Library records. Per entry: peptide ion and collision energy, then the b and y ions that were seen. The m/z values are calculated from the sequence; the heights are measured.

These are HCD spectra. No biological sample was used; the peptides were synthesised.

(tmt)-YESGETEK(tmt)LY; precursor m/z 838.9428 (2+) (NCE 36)
- 691.864 [1.00] <b8++>
- 522.276 [0.98] <b2+>
- 393.234 [0.88] <b1+>
- 652.423 [0.59] <y3+>
- 795.372 [0.54] <b5+>
- 1025.463 [0.46] <b7+>
- 748.406 [0.39] <b9++>
- 609.308 [0.33] <b3+>
- 882.513 [0.32] <y5+>
- 1155.609 [0.32] <y8+>
- 896.420 [0.27] <b6+>
- 1284.652 [0.26] <y9+>
- 781.466 [0.22] <y4+>
- 666.330 [0.21] <b4+>
- 1068.578 [0.18] <y7+>
- 1011.556 [0.06] <y6+>

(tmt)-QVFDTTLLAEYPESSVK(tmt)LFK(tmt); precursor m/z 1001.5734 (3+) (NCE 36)
- 746.961 [1.00] <y9++>
- 1492.914 [0.84] <y9+>
- 1034.572 [0.75] <b7+>
- 719.393 [0.64] <b4+>
- 921.488 [0.64] <b6+>
- 358.229 [0.57] <b1+>
- 828.492 [0.53] <y10++>
- 1147.656 [0.48] <b8+>
- 1347.736 [0.44] <b10+>
- 457.297 [0.40] <b2+>
- 376.276 [0.32] <y1+>
- 1218.693 [0.32] <b9+>
- 633.913 [0.30] <y7++>
- 928.532 [0.30] <y12++>
- 993.686 [0.29] <y4+>
- 523.344 [0.26] <y2+>
- 636.428 [0.25] <y3+>
- 820.440 [0.23] <b5+>
- 604.366 [0.18] <b3+>
- 1266.819 [0.17] <y7+>
- 893.014 [0.16] <y11++>
- 1184.146 [0.15] <b17++>
- 985.074 [0.14] <y13++>
- 1179.786 [0.14] <y6+>
- 1510.799 [0.14] <b11+>
- 1655.977 [0.14] <y10+>
- 1142.664 [0.12] <y16++>
- 590.397 [0.11] <y6++>
- 1395.861 [0.11] <y8+>
- 497.347 [0.10] <y4++>
- 1240.688 [0.09] <b18++>
- 1856.057 [0.09] <y12+>
- 1041.616 [0.08] <y14++>
- 1092.755 [0.08] <y5+>
- 1785.020 [0.08] <y11+>
- 546.881 [0.06] <y5++>
- 1200.177 [0.06] <y17++>
- 1273.712 [0.05] <y18++>
- 1323.246 [0.05] <y19++>
- 1092.140 [0.04] <y15++>
- 1314.222 [0.04] <b19++>
- 120.081 [0.03] <imm. F>
- 1969.141 [0.02] <y13+>

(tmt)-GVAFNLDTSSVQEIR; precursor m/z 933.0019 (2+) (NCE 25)
- 919.484 [1.00] <y8+>
- 946.520 [0.84] <b7+>
- 288.203 [0.55] <y2+>
- 386.260 [0.42] <b2+>
- 175.119 [0.34] <y1+>
- 457.297 [0.29] <b3+>
- 604.366 [0.21] <b4+>
- 831.493 [0.18] <b6+>
- 718.409 [0.16] <b5+>
- 1034.511 [0.13] <y9+>
- 287.192 [0.11] <b1+>
- 1261.638 [0.11] <y11+>
- 1479.744 [0.08] <y13+>
- 417.246 [0.05] <y3+>
- 545.304 [0.05] <y4+>
- 731.405 [0.05] <y6+>
- 789.910 [0.05] <y14++>
- 818.437 [0.05] <y7+>
- 1320.700 [0.05] <b11+>
- 1577.801 [0.05] <b13+>
- 1578.812 [0.05] <y14+>
- 1134.599 [0.03] <b9+>

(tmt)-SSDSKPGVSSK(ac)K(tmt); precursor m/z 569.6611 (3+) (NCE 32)
- 487.298 [1.00] <y7++>
- 720.445 [0.78] <y4+>
- 734.388 [0.59] <b5+>
- 376.276 [0.39] <y1+>
- 494.269 [0.38] <b8++>
- 973.588 [0.35] <y7+>
- 633.413 [0.33] <y3+>
- 546.381 [0.21] <y2+>
- 360.726 [0.18] <y4++>
- 317.210 [0.11] <y3++>
- 537.785 [0.11] <b9++>
- 273.694 [0.10] <y2++>
- 987.531 [0.10] <b8+>
- 876.535 [0.08] <y6+>
- 444.735 [0.06] <b7++>
- 819.514 [0.06] <y5+>
- 410.260 [0.05] <y5++>
- 888.462 [0.05] <b7+>
- 367.698 [0.04] <b5++>
- 416.224 [0.04] <b6++>
- 581.301 [0.03] <b10++>
- 1074.563 [0.02] <b9+>
- 438.771 [0.01] <y6++>

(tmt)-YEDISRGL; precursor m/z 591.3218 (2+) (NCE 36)
- 637.303 [1.00] <b3+>
- 545.341 [0.60] <y5+>
- 750.387 [0.26] <b4+>
- 837.419 [0.19] <b5+>
- 497.264 [0.16] <b6++>
- 789.410 [0.15] <y7+>
- 660.367 [0.12] <y6+>
- 432.257 [0.11] <y4+>
- 522.276 [0.11] <b2+>
- 393.234 [0.09] <b1+>
- 189.123 [0.07] <y2+>
- 132.102 [0.05] <y1+>
- 345.224 [0.04] <y3+>
- 525.775 [0.04] <b7++>

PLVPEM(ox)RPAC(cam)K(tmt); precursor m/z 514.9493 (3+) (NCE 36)
- 211.144 [1.00] <b2+>
- 617.318 [0.69] <y8++>
- 704.396 [0.20] <y4+>
- 666.852 [0.16] <y9++>
- 310.213 [0.10] <b3+>
- 504.271 [0.10] <y6++>
- 723.394 [0.08] <y10++>
- 376.276 [0.05] <y1+>
- 568.791 [0.05] <y7++>
- 430.752 [0.03] <y5++>
- 536.306 [0.03] <y2+>
- 352.702 [0.02] <y4++>

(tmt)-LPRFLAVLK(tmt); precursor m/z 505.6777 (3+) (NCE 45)
- 343.254 [1.00] <b1+>
- 376.276 [0.75] <y1+>
- 489.360 [0.74] <y2+>
- 298.708 [0.43] <b3++>
- 659.465 [0.34] <y4+>
- 588.428 [0.30] <y3+>
- 464.303 [0.20] <b6++>
- 586.889 [0.12] <y8++>
- 927.598 [0.12] <b6+>
- 513.837 [0.10] <b7++>
- 428.784 [0.09] <b5++>
- 772.549 [0.09] <y5+>
- 919.618 [0.08] <y6+>
- 372.242 [0.07] <b4++>
- 1026.666 [0.07] <b7+>
- 743.477 [0.04] <b4+>
- 856.561 [0.04] <b5+>
- 440.307 [0.03] <b2+>
- 570.379 [0.03] <b8++>
- 596.408 [0.03] <b3+>
- 1139.750 [0.02] <b8+>

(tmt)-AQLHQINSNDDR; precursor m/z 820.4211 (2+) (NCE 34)
- 290.146 [1.00] <y2+>
- 175.119 [0.84] <y1+>
- 429.266 [0.59] <b2+>
- 301.207 [0.58] <b1+>
- 807.467 [0.41] <b5+>
- 679.409 [0.39] <b4+>
- 1098.492 [0.39] <y9+>
- 542.350 [0.31] <b3+>
- 961.433 [0.31] <y8+>
- 1465.723 [0.28] <b11+>
- 1350.696 [0.27] <b10+>
- 1211.576 [0.22] <y10+>
- 833.375 [0.19] <y7+>
- 920.552 [0.18] <b6+>
- 720.291 [0.17] <y6+>
- 1034.594 [0.13] <b7+>

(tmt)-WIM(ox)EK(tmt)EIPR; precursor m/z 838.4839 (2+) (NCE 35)
- 416.250 [1.00] <b1+>
- 385.256 [0.62] <y3+>
- 272.172 [0.58] <y2+>
- 871.556 [0.45] <y5+>
- 529.334 [0.44] <b2+>
- 175.119 [0.31] <y1+>
- 1000.599 [0.20] <y6+>
- 436.282 [0.18] <y5++>
- 702.902 [0.17] <b7++>
- 646.360 [0.15] <b6++>
- 514.298 [0.13] <y4+>
- 1260.718 [0.11] <y8+>
- 1291.712 [0.11] <b6+>
- 500.803 [0.06] <y6++>
- 1147.634 [0.06] <y7+>
- 1501.849 [0.05] <b8+>
- 1404.796 [0.04] <b7+>
- 676.369 [0.03] <b3+>

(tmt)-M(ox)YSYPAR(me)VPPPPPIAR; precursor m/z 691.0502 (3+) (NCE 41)
- 175.119 [1.00] <y1+>
- 844.504 [1.00] <y8+>
- 614.323 [0.45] <b8++>
- 650.398 [0.44] <y6+>
- 747.451 [0.39] <y7+>
- 553.346 [0.22] <y5+>
- 374.229 [0.21] <y7++>
- 422.756 [0.20] <y8++>
- 325.703 [0.16] <y6++>
- 790.364 [0.13] <b4+>
- 847.972 [0.13] <y15++>
- 943.572 [0.13] <y9+>
- 277.176 [0.12] <y5++>
- 564.789 [0.11] <b7++>
- 641.393 [0.11] <y12++>
- 722.925 [0.11] <y13++>
- 456.293 [0.09] <y4+>
- 627.301 [0.09] <b3+>
- 766.441 [0.09] <y14++>
- 592.867 [0.08] <y11++>
- 377.206 [0.07] <b1+>
- 557.348 [0.07] <y10++>
- 246.156 [0.06] <y2+>
- 540.269 [0.03] <b2+>
- 662.850 [0.03] <b9++>
- 958.454 [0.03] <b6+>

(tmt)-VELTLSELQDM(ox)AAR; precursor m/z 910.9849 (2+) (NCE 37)
- 458.281 [1.00] <b2+>
- 329.239 [0.66] <b1+>
- 175.119 [0.50] <y1+>
- 672.413 [0.45] <b4+>
- 571.365 [0.42] <b3+>
- 1001.572 [0.33] <b7+>
- 785.497 [0.28] <b5+>
- 317.193 [0.22] <y3+>
- 872.529 [0.19] <b6+>
- 464.229 [0.18] <y4+>
- 1114.656 [0.16] <b8+>
- 1357.741 [0.14] <b10+>
- 246.156 [0.12] <y2+>
- 1242.714 [0.06] <b9+>
- 820.398 [0.02] <y7+>
- 1036.473 [0.02] <y9+>
- 1250.604 [0.02] <y11+>
- 579.255 [0.01] <y5+>
- 1149.557 [0.01] <y10+>
- 1363.689 [0.01] <y12+>
- 1492.731 [0.01] <y13+>

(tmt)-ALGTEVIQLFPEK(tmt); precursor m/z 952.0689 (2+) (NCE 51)
- 301.207 [1.00] <b1+>
- 701.403 [0.95] <b5+>
- 572.361 [0.43] <b4+>
- 471.313 [0.42] <b3+>
- 414.291 [0.41] <b2+>
- 800.472 [0.27] <b6+>
- 376.276 [0.26] <y1+>
- 602.371 [0.18] <y3+>
- 505.318 [0.06] <y2+>
- 913.556 [0.06] <b7+>
- 749.440 [0.03] <y4+>
- 1041.614 [0.01] <b8+>